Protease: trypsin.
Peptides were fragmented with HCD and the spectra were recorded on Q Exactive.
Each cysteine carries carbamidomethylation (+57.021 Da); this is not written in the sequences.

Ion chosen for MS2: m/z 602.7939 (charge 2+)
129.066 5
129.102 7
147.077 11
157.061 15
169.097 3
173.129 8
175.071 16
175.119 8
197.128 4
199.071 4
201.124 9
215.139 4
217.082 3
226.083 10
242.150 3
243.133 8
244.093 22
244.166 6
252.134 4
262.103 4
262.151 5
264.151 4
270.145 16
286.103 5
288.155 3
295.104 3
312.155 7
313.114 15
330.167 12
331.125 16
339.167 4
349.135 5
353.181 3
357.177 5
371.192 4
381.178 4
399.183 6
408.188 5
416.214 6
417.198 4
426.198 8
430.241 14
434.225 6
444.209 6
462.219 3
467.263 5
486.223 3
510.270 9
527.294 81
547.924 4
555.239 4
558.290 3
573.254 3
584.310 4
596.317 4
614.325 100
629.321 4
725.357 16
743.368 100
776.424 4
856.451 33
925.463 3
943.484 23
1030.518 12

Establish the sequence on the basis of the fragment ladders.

Given a precursor m/z of 602.7939 and a charge of 2+, the neutral mass equals 1203.573 Da.

From the C-terminus, the y series, with water plus one proton (19.018) as its origin:
y1 175.119: +156.101 = R
y2 262.151: +87.032 = S
y4 430.241: +168.090 = a gap that may be A + P (this step gives no order)
y5 527.294: +97.053 = P
y6 614.325: +87.031 = S
y7 743.368: +129.043 = E
y8 856.451: +113.083 = L/I
y9 943.484: +87.033 = S
y10 1030.518: +87.034 = S
Difference between MH+ and the last y ion: 174.06 = a gap consistent with S + S

b series, read from the N-terminus, starting from a proton (1.007):
b2 175.071: +174.064 = a gap consistent with S + S
b3 262.103: +87.032 = S
b4 349.135: +87.032 = S
b5 462.219: +113.084 = L/I

Putting the steps together: <174.064>SSLESP<168.090>SR. This is not a full sequence. Mass does not tell L from I, so L stands for either.

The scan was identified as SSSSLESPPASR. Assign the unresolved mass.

174.064 = SS (calculated 174.064)
168.090 = PA (calculated 168.090)
The peptide's calculated mass is 1203.573 Da.

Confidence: firm
Peak annotations: 147.077 a2, 157.061 b2-H2O, 169.097 internal-PA, 173.129 internal-SL-CO, 175.071 b2, 175.119 y1, 199.071 internal-ES-H2O, 201.124 internal-SL, 215.139 internal-LE-CO, 217.082 internal-ES, 243.133 internal-LE, 244.093 b3-H2O, 262.103 b3, 262.151 y2, 270.145 internal-SSL-H2O, 288.155 internal-SSL, 312.155 internal-SLE-H2O, 330.167 internal-SLE, 331.125 b4-H2O, 349.135 b4, 353.181 internal-SPPA, 417.198 internal-SSLE, 430.241 y4, 434.225 a5, 444.209 b5-H2O, 462.219 b5, 510.270 y5-NH3, 527.294 y5, 573.254 b6-H2O, 596.317 y6-H2O, 614.325 y6, 725.357 y7-H2O, 743.368 y7, 856.451 y8, 943.484 y9, 1030.518 y10